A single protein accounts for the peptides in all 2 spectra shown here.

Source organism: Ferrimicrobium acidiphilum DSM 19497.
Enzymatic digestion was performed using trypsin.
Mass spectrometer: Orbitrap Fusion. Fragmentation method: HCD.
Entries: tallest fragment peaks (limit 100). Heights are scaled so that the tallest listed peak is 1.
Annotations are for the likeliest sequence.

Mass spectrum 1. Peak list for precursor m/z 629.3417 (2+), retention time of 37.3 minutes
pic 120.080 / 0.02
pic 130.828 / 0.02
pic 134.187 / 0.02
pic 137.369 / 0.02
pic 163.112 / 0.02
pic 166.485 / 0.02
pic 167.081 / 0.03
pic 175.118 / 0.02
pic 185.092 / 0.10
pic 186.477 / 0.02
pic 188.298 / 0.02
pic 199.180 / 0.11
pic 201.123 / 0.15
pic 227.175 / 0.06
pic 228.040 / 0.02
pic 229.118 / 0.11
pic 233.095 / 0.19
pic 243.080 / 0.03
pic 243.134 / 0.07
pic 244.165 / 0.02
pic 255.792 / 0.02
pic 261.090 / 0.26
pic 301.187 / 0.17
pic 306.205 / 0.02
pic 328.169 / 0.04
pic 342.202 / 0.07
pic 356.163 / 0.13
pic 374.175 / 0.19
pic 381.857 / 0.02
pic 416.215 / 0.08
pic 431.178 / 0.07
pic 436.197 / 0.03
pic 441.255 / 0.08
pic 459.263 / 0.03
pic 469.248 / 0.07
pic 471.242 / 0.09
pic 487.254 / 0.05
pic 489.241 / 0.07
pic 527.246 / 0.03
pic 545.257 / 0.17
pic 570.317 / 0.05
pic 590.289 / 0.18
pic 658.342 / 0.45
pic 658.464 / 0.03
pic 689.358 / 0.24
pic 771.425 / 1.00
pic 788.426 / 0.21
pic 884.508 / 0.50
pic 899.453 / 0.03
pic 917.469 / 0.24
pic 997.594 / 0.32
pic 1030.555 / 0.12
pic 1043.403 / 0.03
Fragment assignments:
* 199.180 = internal-LI-CO
* 227.175 = internal-LI
* 233.095 = a2+
* 243.080 = b2-H2O+
* 243.134 = internal-LQ[Deamidated]
* 244.165 = y2+
* 261.090 = b2+
* 301.187 = y3+
* 356.163 = b3-H2O+
* 374.175 = b3+
* 416.215 = y4+
* 459.263 = a4+
* 469.248 = b4-H2O+
* 471.242 = internal-LLQ[Deamidated]D
* 487.254 = b4+
* 527.246 = y5-H2O+
* 545.257 = y5+
* 658.342 = y6+
* 771.425 = y7+
* 884.508 = y8+
* 997.594 = y9+
Rank 1: EMLILLQ[Deamidated]DGPK, very high

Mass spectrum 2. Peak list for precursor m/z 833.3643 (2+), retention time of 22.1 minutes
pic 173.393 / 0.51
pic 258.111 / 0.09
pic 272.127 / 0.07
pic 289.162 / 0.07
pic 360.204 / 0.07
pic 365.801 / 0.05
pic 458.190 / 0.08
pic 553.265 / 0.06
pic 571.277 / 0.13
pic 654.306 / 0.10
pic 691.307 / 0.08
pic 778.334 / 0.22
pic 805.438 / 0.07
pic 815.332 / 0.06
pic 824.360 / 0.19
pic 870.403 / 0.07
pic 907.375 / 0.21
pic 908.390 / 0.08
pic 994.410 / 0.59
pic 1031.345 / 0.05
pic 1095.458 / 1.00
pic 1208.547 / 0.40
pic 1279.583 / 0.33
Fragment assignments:
* 258.111 = b3+
* 272.127 = internal-AEA
* 289.162 = y3+
* 360.204 = y4+
* 458.190 = b5+
* 553.265 = b6-H2O+
* 571.277 = b6+
* 654.306 = b7-H2O+
* 691.307 = y7+
* 778.334 = y8+
* 824.360 = parent-H2O++
* 870.403 = b9-H2O+
* 907.375 = y9+
* 994.410 = y10+
* 1095.458 = y11+
* 1208.547 = y12+
* 1279.583 = y13+
Rank 1: GEAEALTSESQ[Deamidated]SDAGGR, high

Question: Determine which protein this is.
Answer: Transcriptional regulator YqjI (yqjI, A0A0D8FT50).

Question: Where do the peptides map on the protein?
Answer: EMLILLQDGPK (56-66), GEAEALTSESQSDAGGR (122-138).

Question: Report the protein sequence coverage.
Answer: Covered residues: 28/192 (15%).